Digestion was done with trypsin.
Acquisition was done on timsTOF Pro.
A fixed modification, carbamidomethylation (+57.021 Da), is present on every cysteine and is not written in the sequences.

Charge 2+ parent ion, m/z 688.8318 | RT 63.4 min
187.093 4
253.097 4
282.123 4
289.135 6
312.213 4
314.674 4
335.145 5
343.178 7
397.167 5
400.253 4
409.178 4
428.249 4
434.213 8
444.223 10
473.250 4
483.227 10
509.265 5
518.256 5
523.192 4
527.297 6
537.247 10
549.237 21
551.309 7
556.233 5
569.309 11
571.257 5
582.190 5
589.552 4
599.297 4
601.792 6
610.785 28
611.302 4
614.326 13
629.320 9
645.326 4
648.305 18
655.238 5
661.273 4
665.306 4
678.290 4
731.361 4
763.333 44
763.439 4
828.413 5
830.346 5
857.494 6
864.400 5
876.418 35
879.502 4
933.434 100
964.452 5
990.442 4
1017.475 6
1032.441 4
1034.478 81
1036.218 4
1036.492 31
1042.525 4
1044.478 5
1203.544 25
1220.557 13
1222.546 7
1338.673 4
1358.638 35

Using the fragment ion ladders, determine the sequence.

A precursor at m/z 688.8318 with charge 2+ means a neutral mass of 1375.649 Da.

Start at 19.018 (water plus a proton) and follow the y series from the C-terminus:
y2 335.145: +316.127 = a mass that would fit C(+57.02) + R
y3 434.213: +99.068 = V
y4 549.237: +115.024 = D
y5 648.305: +99.068 = V
y6 763.333: +115.028 = D
y7 876.418: +113.085 = L/I
y8 933.434: +57.016 = G
y9 1034.478: +101.044 = T
y10 1220.557: +186.079 = W
Last y ion to whole peptide (MH+): 156.10 = a mass that would fit R, or G + V

Series: b; read from: N-terminus; start: a proton (1.007):
b 343.178: +342.171 = a mass that would fit R + W
b 444.223: +101.045 = T
b 614.326: +170.103 = a mass that would fit A + V, or G + L/I
b 828.413: +214.087 = a mass that would fit D + V
b 1042.525: +214.112 = a mass that would fit D + V, or L/I + T
The gap from the last b ion to the whole peptide (MH+, less water) is 316.12, which corresponds to a mass that would fit C(+57.02) + R

So far the sequence reads {156.10}WTGLDVDV{316.127}, with masses in place of the unread parts. Any L could be I.

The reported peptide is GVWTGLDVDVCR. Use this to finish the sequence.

GV weighs 156.090, for the gap of 156.10.
C(+57.02)R weighs 316.132, for the gap of 316.127.
Peptide mass: 1375.655 Da (calculated).

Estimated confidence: confident
Matched peaks:
| m/z | ion |
|---|---|
| 335.145 | y2 |
| 343.178 | b3 |
| 434.213 | y3 |
| 444.223 | b4 |
| 483.227 | b5-H2O |
| 549.237 | y4 |
| 610.785 | y10^2 |
| 614.326 | b6 |
| 648.305 | y5 |
| 763.333 | y6 |
| 828.413 | b8 |
| 876.418 | y7 |
| 933.434 | y8 |
| 1034.478 | y9 |
| 1042.525 | b10 |
| 1203.544 | y10-NH3 |
| 1220.557 | y10 |